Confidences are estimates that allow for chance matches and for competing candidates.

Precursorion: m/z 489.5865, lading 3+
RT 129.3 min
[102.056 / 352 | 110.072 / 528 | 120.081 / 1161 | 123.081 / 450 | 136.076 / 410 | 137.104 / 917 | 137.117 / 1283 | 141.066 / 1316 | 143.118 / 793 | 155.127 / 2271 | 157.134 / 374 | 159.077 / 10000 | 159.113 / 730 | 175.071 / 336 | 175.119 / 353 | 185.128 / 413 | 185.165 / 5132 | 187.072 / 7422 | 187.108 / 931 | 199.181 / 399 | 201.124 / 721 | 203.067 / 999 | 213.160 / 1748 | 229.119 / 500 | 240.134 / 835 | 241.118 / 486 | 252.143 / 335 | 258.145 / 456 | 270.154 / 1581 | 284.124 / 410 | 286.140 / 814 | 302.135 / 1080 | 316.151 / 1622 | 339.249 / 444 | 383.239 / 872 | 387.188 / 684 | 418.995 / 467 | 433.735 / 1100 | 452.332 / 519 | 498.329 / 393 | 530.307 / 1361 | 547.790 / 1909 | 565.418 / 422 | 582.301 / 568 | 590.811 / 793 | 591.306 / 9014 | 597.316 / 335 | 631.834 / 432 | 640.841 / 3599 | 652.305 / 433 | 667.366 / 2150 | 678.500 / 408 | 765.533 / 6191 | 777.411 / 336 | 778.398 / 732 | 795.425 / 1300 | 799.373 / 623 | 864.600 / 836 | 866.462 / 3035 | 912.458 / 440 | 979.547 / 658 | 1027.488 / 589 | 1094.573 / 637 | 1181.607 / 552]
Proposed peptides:
1. DAVSDLAQHFLDK(+8.01): 0.99
Elemental formula: C58[13C]6H99N15[15N]2O22; Theoretical neutral mass: 1465.7293 Da; Cleavages seen: 11 of 12; Neutral mass: 1465.738 Da
Annotated peaks: 110.07 imm(H), 120.08 imm(F), 137.12 y1-H2O+, 155.13 y1+, 157.13 internal LA-CO, 159.08 a2+, 159.11 internal VS-CO, 175.07 internal SD-CO, 185.13 internal LA, 187.07 b2+, 187.11 internal VS, 201.12 internal DL-CO, 203.07 internal SD, 229.12 internal DL, 252.14 y2-H2O+, 258.15 a3+, 270.15 y2+, 284.12 internal VSD-H2O, 286.14 b3+, 302.14 internal VSD, 316.15 internal SDL, 383.24 y3+, 387.19 internal SDLA, 433.74 y7++, 530.31 y4+, 547.79 y9++, 582.30 y10-H2O++, 591.31 y10++, 631.83 y11-H2O++, 640.84 y11++, 667.37 y5+, 777.41 y6-H2O+, 778.40 y6-NH3+, 795.43 y6+, 866.46 y7+, 979.55 y8+, 1094.57 y9+, 1181.61 y10+

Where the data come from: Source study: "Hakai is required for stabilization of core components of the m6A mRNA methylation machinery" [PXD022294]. Sample origin: Drosophila melanogaster. Protease: trypsin. MS/MS on Q Exactive Plus, fragmentation by HCD.